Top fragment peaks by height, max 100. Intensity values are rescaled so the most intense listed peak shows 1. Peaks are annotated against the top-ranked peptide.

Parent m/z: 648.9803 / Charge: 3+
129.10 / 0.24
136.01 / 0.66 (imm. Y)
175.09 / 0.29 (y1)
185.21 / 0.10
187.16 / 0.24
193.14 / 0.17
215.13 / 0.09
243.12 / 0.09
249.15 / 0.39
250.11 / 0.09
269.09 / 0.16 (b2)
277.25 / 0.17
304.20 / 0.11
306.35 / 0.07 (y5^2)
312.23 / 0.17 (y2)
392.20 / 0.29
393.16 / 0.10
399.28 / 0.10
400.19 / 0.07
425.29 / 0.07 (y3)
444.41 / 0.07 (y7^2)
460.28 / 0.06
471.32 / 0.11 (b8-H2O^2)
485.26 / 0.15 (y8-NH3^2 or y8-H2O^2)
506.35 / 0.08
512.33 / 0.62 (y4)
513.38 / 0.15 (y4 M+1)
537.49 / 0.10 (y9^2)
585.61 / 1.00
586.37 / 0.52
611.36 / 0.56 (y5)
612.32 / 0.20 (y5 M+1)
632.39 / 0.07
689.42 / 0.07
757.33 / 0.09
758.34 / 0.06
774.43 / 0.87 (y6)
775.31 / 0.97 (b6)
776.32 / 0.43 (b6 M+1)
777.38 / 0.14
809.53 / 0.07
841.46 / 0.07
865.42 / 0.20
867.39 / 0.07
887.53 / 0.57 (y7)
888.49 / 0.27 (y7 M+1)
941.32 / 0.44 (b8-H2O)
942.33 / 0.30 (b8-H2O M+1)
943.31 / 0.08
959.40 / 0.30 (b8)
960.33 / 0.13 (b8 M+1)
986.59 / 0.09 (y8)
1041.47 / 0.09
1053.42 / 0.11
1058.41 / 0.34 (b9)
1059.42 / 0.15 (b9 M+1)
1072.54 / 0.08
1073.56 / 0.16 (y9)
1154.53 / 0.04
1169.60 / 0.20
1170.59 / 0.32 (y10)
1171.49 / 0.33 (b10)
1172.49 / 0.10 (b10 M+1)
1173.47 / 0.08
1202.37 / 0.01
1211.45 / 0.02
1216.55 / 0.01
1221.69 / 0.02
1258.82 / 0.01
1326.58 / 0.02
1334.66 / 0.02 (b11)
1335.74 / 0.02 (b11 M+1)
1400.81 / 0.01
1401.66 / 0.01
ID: HMFEDDPSVLYVSLHR - 0.99
Modifications: none
Formula: C87H129N23O26S
Calculated monoisotopic mass: 1943.9200 Da
Error: -0.5 ppm
Share of listed intensity explained: 62%
Source protein: Protein deacetylase HDAC6 (HDAC6, Q9UBN7)
Position in protein: 658-673
Organism: Homo sapiens
Measured neutral mass: 1943.919 Da
Residues the ladder does not order: H1-M2, F3-D6

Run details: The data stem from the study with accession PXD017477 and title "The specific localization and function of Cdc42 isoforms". Species sampled: Homo sapiens. The study asks whether the two splice isoforms of CDC42, the ubiquitous (CDC42u) and the brain isoform (CDC42b), bind different partners. GFP-tagged constitutively active forms of each isoform, and a GFP-only control, were expressed in HEK cells and pulled down with GFP-Trap beads. Co-precipitated proteins were identified by LC-MS/MS with 4 replicates per condition. Sample conditions: strain: HEK; material: cell lysate; extract: GFP-Trap immunoprecipitation, on-bead trypsin/LysC digest; time: 2 days after transfection. enzyme=trypsin. Run on Orbitrap Fusion, fragmented with HCD. MS2 resolution: low (0.5 m/z tolerance).